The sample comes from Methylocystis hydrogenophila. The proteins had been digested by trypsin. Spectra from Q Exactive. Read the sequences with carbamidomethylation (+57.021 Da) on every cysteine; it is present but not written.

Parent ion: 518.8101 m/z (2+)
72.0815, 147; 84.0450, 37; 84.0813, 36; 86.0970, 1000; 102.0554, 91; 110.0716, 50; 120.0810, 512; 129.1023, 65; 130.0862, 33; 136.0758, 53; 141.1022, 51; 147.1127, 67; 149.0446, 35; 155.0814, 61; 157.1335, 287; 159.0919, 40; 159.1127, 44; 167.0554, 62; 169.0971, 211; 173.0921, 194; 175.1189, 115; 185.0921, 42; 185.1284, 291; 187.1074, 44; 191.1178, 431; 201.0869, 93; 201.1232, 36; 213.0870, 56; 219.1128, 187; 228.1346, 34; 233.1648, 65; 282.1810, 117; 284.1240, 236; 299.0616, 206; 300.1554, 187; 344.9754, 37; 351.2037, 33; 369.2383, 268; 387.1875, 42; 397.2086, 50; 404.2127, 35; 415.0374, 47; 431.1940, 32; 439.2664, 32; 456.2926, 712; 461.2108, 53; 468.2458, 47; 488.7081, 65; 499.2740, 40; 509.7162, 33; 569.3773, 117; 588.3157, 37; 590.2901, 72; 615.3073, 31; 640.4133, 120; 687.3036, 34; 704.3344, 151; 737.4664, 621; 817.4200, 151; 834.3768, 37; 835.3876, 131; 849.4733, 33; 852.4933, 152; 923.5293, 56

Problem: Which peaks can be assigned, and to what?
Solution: 175.1189 is y1; 456.2926 is y4; 569.3773 is y5; 640.4133 is y6; 737.4664 is y7; 369.2383 is y7 2+; 852.4933 is y8; 923.5293 is y9; 185.1284 is b2; 300.1554 is b3; 397.2086 is b4; 468.2458 is b5; 439.2664 is y4-NH3; 157.1335 is a2; 141.1022 is internal PA-CO; 169.0971 is internal PA; 185.0921 is internal DP-CO; 213.0870 is internal DP; 282.1810 is internal PAI; 284.1240 is internal ADP; 86.0970 is imm. L/I

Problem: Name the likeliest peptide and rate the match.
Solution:
1) LADPAIPIAR (confidence 99%)

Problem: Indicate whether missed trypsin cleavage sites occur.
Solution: The peptide contains none.